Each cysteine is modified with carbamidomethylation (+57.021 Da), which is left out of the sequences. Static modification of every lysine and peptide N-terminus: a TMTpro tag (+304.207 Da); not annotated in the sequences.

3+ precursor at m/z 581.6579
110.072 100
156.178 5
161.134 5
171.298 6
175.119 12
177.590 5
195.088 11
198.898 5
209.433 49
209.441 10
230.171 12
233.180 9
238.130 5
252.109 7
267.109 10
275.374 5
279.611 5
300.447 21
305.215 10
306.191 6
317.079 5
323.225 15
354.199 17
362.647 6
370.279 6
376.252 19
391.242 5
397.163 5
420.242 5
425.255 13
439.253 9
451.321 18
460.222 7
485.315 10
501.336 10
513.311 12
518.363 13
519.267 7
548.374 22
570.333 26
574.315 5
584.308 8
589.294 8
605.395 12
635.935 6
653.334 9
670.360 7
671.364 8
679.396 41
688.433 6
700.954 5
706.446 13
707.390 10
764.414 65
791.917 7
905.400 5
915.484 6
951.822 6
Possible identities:
* AHGHGLCTGPK (0.85)
* AHGHGICTGPK (0.15)
Elemental formula: C63[13C]14H125N19[15N]4O20S | Calculated monoisotopic mass: 1741.9543 Da | Bond coverage: 10 of 10 | Observed mass: 1741.952 Da | Order not fixed by the main ion series: none
Assigned peaks (first sequence):
Imm-H: 110.072
HG internal: 195.088
GHG internal: 252.109
tag ion: 305.215
b4 2+: 354.199
b1: 376.252
b6 2+: 439.253
y1: 451.321
a2: 485.315
b2: 513.311
b7 2+: 519.267
y2: 548.374
b3: 570.333
b9-H2O 2+: 589.294
y3: 605.395
a4: 679.396
y4-H2O: 688.433
y4: 706.446
b4: 707.390
b5: 764.414

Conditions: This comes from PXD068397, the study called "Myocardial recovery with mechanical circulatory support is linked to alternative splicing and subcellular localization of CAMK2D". Sample organism: Homo sapiens. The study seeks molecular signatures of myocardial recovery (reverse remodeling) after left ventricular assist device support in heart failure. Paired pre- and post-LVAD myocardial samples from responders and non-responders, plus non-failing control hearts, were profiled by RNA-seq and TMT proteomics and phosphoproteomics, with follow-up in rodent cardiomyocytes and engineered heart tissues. Digestion: trypsin. What were the spectra measured on? Q Exactive HF-X. Multiply charged fragments may be listed at their singly charged m/z, since the data were charge-deconvoluted.